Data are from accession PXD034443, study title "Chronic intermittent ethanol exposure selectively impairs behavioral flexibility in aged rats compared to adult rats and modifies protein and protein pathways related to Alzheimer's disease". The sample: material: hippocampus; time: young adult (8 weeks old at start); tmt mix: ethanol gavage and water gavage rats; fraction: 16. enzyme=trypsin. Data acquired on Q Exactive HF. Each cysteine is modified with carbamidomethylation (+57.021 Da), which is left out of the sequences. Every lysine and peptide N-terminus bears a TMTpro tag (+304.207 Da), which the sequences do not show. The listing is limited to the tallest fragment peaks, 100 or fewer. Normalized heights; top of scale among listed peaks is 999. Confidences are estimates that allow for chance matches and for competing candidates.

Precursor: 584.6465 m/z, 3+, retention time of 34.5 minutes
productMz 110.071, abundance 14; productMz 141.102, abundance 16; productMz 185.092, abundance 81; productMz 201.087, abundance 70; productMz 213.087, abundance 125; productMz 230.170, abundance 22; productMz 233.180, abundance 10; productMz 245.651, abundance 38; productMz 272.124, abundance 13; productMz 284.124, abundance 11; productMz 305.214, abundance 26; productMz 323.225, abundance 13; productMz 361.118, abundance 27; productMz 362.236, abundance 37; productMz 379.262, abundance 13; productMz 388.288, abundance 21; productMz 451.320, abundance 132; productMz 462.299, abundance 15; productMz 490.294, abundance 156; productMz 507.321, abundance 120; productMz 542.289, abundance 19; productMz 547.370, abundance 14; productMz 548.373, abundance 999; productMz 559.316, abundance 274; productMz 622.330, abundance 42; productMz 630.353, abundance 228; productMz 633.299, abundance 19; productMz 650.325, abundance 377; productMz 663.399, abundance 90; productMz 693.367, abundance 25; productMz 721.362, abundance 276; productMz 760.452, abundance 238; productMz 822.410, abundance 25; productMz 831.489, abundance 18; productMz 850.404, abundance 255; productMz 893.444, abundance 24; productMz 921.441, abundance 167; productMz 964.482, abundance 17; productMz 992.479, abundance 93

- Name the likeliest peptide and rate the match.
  {"GQCAEAAPDPK": "99%"}

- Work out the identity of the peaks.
  185.092 is PD-CO internal; 201.087 is AE internal; 213.087 is PD internal; 272.124 is AEA internal; 284.124 is APD internal; 305.214 is intact tag; 361.118 is CAE internal; 362.236 is b(1); 451.320 is y(1); 462.299 is a(2); 490.294 is b(2); 548.373 is y(2); 622.330 is a(3); 633.299 is b(3)-NH3; 650.325 is b(3); 663.399 is y(3); 693.367 is a(4); 721.362 is b(4); 760.452 is y(4); 822.410 is a(5); 831.489 is y(5); 850.404 is b(5); 893.444 is a(6); 921.441 is b(6); 964.482 is a(7); 992.479 is b(7)

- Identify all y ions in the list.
  y1, y2, y3, y4 and y5.

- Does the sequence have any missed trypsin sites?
  Count: 0.